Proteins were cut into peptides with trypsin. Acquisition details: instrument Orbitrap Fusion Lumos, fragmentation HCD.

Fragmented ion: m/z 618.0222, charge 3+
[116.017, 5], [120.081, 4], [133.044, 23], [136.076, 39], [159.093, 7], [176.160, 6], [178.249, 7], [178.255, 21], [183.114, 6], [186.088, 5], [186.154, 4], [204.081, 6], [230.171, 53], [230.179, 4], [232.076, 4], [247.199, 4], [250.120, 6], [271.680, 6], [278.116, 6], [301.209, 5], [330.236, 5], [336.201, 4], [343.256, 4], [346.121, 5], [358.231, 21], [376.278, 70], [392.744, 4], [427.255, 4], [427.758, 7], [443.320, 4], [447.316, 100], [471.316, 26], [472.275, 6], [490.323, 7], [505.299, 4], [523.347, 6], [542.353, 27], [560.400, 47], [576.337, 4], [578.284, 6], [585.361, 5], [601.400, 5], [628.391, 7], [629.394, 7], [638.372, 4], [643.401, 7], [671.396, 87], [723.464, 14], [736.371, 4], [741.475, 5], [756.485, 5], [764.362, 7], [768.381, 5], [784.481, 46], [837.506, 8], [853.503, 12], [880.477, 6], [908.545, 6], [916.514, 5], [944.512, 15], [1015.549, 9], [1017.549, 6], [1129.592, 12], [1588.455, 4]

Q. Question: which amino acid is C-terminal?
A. K = lysine.

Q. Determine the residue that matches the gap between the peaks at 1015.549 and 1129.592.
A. Here the gap is 114.043, a match for asparagine (N) with its residue mass of 114.043.

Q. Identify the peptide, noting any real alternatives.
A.
1. (tmt)-QLAELC(cam)ANYLAK(tmt) (near certain, 99%)

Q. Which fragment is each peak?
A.
y2	447.316
b4	671.396
y1	376.278
intact tag	230.171
y3	560.400
b5	784.481
immonium Y	136.076
b3	542.353
b2	471.316
immonium C(cam)	133.044
b1	358.231
b6	944.512
y4	723.464
b8	1129.592
b7	1015.549
y5	837.506
a4	643.401
int. NY-CO	250.120
int. C(cam)A-CO	204.081
int. NY	278.116
y6	908.545
int. AN	186.088
a1	330.236
int. C(cam)AN	346.121
a6	916.514
a5	756.485
int. C(cam)A	232.076
int. LAEL	427.255
a2	443.320